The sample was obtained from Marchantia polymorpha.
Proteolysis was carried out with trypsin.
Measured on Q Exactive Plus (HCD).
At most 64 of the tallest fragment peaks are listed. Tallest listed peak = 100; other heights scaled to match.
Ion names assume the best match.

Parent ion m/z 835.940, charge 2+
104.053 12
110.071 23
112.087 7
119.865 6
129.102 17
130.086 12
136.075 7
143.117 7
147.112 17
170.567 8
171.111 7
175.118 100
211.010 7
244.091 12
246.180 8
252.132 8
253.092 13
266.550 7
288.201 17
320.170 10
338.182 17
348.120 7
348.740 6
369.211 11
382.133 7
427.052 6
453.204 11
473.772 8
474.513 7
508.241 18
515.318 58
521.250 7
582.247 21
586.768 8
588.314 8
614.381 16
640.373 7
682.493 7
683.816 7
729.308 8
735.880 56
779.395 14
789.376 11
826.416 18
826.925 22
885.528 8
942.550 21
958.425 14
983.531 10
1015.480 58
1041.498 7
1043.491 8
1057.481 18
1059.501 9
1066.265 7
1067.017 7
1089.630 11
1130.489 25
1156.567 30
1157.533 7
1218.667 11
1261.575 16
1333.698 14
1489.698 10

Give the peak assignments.
110.07 is immonium H; 129.10 is y1-18; 130.09 is y1-17; 143.12 is int AV-28; 147.11 is y1; 171.11 is int AV; 246.18 is y2; 253.09 is int HD; 320.17 is b3-18; 338.18 is b3; 369.21 is int VPTA; 382.13 is int HDE; 453.20 is b4; 515.32 is y5; 582.25 is b5; 614.38 is y6; 729.31 is b6; 735.88 is y14(2+); 779.40 is y15(2+); 826.93 is p-18(2+); 885.53 is y9; 942.55 is y10; 958.43 is b9; 1057.48 is b10; 1089.63 is y11; 1156.57 is b11; 1218.67 is y12; 1333.70 is y13

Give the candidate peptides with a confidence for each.
LSHDEFGTAVVPTAVK (confidence 0.99)

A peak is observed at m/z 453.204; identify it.
At m/z 453.204: b4, corresponding to the first 4 residues (LSHD), charge 1+.

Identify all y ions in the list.
y1, y2, y5, y6, y9, y10, y11, y12, y13, y14 and y15.